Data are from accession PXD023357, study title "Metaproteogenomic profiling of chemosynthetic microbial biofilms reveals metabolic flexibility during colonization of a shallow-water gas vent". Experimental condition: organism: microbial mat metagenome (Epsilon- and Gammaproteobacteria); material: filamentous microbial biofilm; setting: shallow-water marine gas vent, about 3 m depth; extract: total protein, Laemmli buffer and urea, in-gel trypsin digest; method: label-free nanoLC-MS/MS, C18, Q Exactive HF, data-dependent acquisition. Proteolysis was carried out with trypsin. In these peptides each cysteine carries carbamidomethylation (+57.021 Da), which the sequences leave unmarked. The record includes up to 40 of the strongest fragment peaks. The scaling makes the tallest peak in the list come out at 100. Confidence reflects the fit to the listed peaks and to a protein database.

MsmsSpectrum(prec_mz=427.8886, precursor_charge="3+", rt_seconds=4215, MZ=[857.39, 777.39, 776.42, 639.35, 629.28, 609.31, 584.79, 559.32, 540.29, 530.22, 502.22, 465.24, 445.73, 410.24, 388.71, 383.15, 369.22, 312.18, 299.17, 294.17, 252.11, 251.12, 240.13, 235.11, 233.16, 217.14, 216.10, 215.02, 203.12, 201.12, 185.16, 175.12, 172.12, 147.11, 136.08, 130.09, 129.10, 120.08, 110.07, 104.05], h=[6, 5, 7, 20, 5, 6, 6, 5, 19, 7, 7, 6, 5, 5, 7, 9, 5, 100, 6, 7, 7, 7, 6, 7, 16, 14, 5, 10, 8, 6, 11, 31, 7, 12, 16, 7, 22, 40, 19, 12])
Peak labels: 175.12 -> y1 | 312.18 -> y2 | 540.29 -> y4 | 639.35 -> y5 | 776.42 -> y6 | 388.71 -> y6^2+ | 445.73 -> y7^2+ | 584.79 -> y9^2+ | 294.17 -> y2-H2O | 233.16 -> a2 | 252.11 -> int NH | 383.15 -> int MNH | 465.24 -> int HVLD | 530.22 -> int FMNH | 104.05 -> imm. M | 110.07 -> imm. H | 120.08 -> imm. F
Top candidate: IFMNHVLDHR - high
Molecular formula: C57H88N18O14S
Calculated mass: 1280.6448 Da
Precursor error: -0.7 ppm
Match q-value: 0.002
Neutral mass: 1280.644 Da